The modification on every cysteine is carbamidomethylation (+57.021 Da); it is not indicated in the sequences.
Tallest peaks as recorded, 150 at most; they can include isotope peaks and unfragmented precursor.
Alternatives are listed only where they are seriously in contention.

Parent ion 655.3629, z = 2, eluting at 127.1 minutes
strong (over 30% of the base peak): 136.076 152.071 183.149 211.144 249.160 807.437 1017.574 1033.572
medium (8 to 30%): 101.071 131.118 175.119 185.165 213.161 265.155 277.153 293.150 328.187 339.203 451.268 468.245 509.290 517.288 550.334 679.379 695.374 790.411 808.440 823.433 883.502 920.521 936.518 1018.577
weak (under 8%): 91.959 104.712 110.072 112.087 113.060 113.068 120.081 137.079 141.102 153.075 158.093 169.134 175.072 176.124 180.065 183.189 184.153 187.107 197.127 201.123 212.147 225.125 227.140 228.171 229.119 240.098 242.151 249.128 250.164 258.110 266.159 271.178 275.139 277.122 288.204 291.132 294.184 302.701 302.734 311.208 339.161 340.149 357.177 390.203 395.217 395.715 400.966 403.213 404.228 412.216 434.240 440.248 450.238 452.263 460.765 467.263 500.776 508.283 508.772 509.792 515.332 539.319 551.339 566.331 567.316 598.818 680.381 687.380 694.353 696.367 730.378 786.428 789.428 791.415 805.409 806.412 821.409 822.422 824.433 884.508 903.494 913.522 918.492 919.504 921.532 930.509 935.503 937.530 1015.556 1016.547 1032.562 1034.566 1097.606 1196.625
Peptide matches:
- LYP[Oxidation]LQEVYIR (moderate, 75%)
Fragment ions:
101.071 Imm-Q
112.087 Imm-R-NH3
136.076 Imm-Y
137.079 Imm-Y iso1
158.093 y1-NH3
175.119 y1
176.124 y1 iso1
249.160 a2
250.164 a2 iso1
271.178 y2-NH3
277.153 b2
288.204 y2
357.177 QEV internal
390.203 b3
395.217 y6-H2O 2+
395.715 y6-H2O 2+ iso1
434.240 y3-NH3
451.268 y3
460.765 y7 2+
508.283 y8-H2O 2+
508.772 y8-NH3 2+
517.288 y8 2+
550.334 y4
551.339 y4 iso1
598.818 y9 2+
679.379 y5
680.381 y5 iso1
789.428 y6-H2O
790.411 y6-NH3
791.415 y6-NH3 iso1
807.437 y6
808.440 y6 iso1
903.494 y7-NH3
920.521 y7
921.532 y7 iso1
1015.556 y8-H2O
1016.547 y8-NH3
1033.572 y8
1034.566 y8 iso1
1196.625 y9

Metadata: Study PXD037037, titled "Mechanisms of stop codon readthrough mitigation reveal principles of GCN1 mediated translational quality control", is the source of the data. Organisms in this study: Caenorhabditis elegans and Homo sapiens. Cleavage enzyme: trypsin. Fragment spectra were generated by HCD and measured on Q Exactive HF.